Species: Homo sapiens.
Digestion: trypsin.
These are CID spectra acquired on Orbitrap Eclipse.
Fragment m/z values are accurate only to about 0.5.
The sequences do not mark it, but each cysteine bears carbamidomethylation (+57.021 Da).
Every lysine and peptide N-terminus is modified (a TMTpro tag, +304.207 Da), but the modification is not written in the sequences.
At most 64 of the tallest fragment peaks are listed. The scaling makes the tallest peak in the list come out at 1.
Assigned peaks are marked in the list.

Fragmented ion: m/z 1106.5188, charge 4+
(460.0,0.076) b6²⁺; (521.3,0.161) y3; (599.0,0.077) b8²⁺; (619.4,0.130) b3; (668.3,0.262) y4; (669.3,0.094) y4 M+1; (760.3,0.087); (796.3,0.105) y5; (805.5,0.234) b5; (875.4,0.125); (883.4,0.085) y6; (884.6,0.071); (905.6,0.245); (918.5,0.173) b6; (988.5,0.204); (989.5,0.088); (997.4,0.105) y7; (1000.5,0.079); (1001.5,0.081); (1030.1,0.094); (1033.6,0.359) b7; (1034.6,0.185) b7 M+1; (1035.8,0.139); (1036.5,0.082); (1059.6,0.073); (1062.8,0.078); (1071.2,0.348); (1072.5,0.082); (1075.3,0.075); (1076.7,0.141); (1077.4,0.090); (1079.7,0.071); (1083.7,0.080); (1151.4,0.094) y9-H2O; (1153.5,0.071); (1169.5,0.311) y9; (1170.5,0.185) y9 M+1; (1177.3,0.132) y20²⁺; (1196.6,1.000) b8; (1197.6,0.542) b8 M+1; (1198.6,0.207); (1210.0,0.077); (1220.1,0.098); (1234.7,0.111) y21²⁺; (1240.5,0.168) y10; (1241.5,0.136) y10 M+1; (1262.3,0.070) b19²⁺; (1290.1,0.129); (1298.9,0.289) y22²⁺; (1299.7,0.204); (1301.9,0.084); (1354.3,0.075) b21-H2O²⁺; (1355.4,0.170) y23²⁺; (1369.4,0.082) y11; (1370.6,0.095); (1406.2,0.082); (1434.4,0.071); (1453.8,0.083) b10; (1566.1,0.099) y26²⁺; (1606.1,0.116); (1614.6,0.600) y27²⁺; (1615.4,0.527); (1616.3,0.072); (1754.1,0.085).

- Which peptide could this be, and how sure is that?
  {"NSISVLDYPCCTIQDLPELTTESLEAGDNSQFCWR": "99%"}